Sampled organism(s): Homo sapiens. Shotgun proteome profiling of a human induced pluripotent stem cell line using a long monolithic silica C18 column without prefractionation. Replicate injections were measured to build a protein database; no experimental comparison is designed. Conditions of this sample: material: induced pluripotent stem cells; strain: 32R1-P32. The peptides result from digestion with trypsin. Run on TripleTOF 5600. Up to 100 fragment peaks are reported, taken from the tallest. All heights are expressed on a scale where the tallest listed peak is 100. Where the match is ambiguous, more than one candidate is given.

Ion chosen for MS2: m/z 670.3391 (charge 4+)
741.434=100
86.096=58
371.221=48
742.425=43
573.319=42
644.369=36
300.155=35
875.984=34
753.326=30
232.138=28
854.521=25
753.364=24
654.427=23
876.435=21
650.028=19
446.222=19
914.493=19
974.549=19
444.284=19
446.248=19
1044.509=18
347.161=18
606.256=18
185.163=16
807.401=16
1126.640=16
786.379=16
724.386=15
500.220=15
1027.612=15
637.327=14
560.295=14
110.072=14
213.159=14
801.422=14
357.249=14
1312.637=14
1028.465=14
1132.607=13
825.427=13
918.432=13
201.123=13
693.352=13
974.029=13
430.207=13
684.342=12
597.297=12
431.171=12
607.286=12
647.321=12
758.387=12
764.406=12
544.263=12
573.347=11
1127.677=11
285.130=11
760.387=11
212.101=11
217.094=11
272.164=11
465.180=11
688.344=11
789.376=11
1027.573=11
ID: SDVEIPATVTAFSFEDDTVPLSPLK
Match confidence: probable, 90%
PTMs: none
Theoretical neutral mass: 2677.3374 Da
Explained intensity: 14%
Backbone bonds with an ion: 6 of 24
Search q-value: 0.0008
Measured neutral mass: 2677.327 Da
Peak labels: 86.096 immonium L/I, 357.249 y3, 431.171 b4, 444.284 y4, 544.263 b5, 654.427 y6, 789.376 y14-NH3(2+), 854.521 y8